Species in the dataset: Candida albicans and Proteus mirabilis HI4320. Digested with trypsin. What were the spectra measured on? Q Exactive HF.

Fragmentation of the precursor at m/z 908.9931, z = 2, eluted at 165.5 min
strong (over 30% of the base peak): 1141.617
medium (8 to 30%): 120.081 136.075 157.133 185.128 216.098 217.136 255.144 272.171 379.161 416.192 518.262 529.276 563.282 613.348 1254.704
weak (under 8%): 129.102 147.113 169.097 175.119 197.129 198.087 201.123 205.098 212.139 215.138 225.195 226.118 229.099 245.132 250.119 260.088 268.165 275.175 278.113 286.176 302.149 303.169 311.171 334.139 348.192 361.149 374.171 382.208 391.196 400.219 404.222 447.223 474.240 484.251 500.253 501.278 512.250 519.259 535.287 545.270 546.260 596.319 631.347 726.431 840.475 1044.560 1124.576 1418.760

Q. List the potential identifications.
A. ALTNYLPGFNIPMLPR (prob. 99%)

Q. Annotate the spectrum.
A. 120.081 (F immonium) | 136.075 (Y immonium) | 157.133 (a2) | 175.119 (y1) | 185.128 (b2) | 197.129 (int. LT-H2O) | 198.087 (int. TN-H2O) | 205.098 (int. GF) | 215.138 (int. LT) | 216.098 (int. TN) | 217.136 (int. ML-CO) | 229.099 (int. PM) | 245.132 (int. ML) | 250.119 (int. NY-CO) | 255.144 (y2-NH3) | 268.165 (b3-H2O) | 272.171 (y2) | 278.113 (int. NY) | 286.176 (b3) | 302.149 (int. PGF) | 361.149 (int. TNY-H2O) | 379.161 (int. TNY) | 382.208 (b4-H2O) | 391.196 (int. NYL) | 400.219 (b4) | 416.192 (int. PGFN) | 529.276 (int. PGFNI) | 535.287 (a5) | 545.270 (b5-H2O) | 546.260 (b5-NH3) | 563.282 (b5) | 596.319 (y5-NH3) | 613.348 (y5) | 726.431 (y6) | 840.475 (y7) | 1044.560 (y9) | 1141.617 (y10) | 1254.704 (y11)

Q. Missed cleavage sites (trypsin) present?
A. Count: 0.